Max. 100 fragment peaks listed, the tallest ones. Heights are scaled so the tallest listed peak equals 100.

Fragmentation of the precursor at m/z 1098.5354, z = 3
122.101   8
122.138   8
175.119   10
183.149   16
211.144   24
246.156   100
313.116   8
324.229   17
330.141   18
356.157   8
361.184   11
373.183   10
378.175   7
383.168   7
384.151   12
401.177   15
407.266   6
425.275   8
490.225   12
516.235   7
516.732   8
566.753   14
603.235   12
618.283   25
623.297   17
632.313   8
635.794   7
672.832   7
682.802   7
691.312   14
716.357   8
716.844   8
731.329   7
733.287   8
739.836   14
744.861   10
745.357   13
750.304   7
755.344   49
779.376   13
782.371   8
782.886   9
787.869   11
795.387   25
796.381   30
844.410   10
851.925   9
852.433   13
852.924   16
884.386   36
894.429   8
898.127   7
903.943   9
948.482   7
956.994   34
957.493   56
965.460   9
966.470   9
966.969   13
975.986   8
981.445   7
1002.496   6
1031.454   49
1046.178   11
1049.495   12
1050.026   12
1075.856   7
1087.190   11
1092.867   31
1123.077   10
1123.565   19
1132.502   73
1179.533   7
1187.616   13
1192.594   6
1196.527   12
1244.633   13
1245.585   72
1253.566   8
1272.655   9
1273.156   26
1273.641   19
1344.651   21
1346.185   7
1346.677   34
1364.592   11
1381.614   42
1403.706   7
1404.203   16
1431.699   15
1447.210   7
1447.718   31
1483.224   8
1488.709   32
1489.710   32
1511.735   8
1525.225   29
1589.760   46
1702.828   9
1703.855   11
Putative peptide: ASNGASDFGNKFGQPLITGSVLTFEHQEDAR, probability 99%
PTMs: none; Molecular formula: C143H217N41O49; Calculated mass: 3292.5749 Da; Intensity explained: 79%; Cleavages seen: 25 of 30; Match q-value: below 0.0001; Stretches of unproven order: A1-G4, G9-K11
Peak identities: 175.12 (y1 +R) | 246.16 (y2 +A) | 361.18 (y3 +D) | 490.23 (y4 +E) | 618.28 (y5 +Q) | 755.34 (y6 +H) | 378.18 (y6²⁺) | 884.39 (y7 +E) | 1031.45 (y8 +F) | 516.24 (y8²⁺) | 1132.50 (y9 +T) | 566.75 (y9²⁺) | 1245.59 (y10 +L) | 623.30 (y10²⁺) | 1344.65 (y11 +V) | 672.83 (y11²⁺) | 1431.70 (y12 +S) | 716.36 (y12²⁺) | 1488.71 (y13 +G) | 744.86 (y13²⁺) | 1589.76 (y14 +T) | 795.39 (y14²⁺) | 1702.83 (y15 +I) | 851.93 (y15²⁺) | 956.99 (y17²⁺ +PL) | 1123.08 (y20²⁺ +FGQ) | 1272.66 (y23²⁺ +GNK) | 1346.19 (y24²⁺ +F) | 1403.71 (y25²⁺ +D) | 1447.21 (y26²⁺ +S) | 330.14 (b4) | 401.18 (b5 +A) | 603.24 (b7 +SD) | 750.30 (b8 +F) | 1196.53 (b12) | 1253.57 (b13 +G) | 1381.61 (b14 +Q) | 691.31 (b14²⁺) | 739.84 (b15²⁺ +P) | 796.38 (b16²⁺ +L) | 852.92 (b17²⁺ +I) | 948.48 (y17-NH3²⁺) | 313.12 (b4-NH3) | 383.17 (b5-H2O) | 384.15 (b5-NH3) | 733.29 (b8-NH3) | 516.73 (b11-NH3²⁺) | 1364.59 (b14-NH3) | 682.80 (b14-NH3²⁺) | 731.33 (b15-NH3²⁺) | 787.87 (b16-NH3²⁺) | 844.41 (b17-NH3²⁺) | 894.43 (b18-H2O²⁺) | 966.47 (b20-H2O²⁺) | 966.97 (b20-NH3²⁺) | 1123.57 (b23-NH3²⁺) | 373.18 (a5) | 1092.87 (parent-NH3³⁺) | 183.15 (internal PL-CO) | 211.14 (internal PL) | 324.23 (internal PLI) | 425.28 (internal PLIT) | 745.36 (y13²⁺ M+1) | 852.43 (y15²⁺ M+1) | 957.49 (y17²⁺ M+1) | 1273.16 (y23²⁺ M+1) | 1404.20 (y25²⁺ M+1) | 1489.71 (y13 M+1)

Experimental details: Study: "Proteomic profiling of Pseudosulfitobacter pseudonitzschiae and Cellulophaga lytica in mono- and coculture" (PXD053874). Species listed for the study: Cellulophaga lytica and Pseudosulfitobacter pseudonitzschiae. Experimental condition: material: cells from agar colonies; medium: RMAR agar (1.2% agar). Digestion of the proteins employed trypsin. These are HCD spectra acquired on Orbitrap Exploris 480.